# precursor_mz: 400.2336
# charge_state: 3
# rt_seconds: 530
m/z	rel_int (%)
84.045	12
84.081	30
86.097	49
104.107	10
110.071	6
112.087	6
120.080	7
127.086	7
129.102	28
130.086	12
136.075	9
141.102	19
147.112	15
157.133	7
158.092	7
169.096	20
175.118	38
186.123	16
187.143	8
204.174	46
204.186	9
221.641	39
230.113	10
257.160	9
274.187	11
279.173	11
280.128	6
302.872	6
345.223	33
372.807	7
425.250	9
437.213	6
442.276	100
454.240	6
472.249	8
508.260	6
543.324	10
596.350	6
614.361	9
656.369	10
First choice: GQK[+57.0215]TLATPAVR (moderate)
Observed mass: 1197.679 Da
What each peak is: 84.045 = immonium Q-NH3, 86.097 = immonium L/I, 112.087 = immonium R-NH3, 141.102 = internal-PA-CO, 158.092 = a2, 169.096 = internal-PA, 175.118 = y1, 221.641 = y4^2, 257.160 = y2-NH3, 274.187 = y2, 345.223 = y3, 425.250 = y4-NH3, 442.276 = y4, 454.240 = b4-H2O, 472.249 = b4, 543.324 = y5, 596.350 = y6-H2O, 614.361 = y6, 656.369 = b6

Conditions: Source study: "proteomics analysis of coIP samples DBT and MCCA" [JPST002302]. Sample from Mus musculus. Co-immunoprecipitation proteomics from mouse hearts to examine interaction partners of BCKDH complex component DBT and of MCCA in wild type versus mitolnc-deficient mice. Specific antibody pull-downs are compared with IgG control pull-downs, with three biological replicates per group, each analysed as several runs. Recorded for this sample: treatment: anti-DBT antibody pull-down. The protein sample was treated with trypsin for digestion. Fragmentation was carried out by HCD, with Q Exactive as the instrument.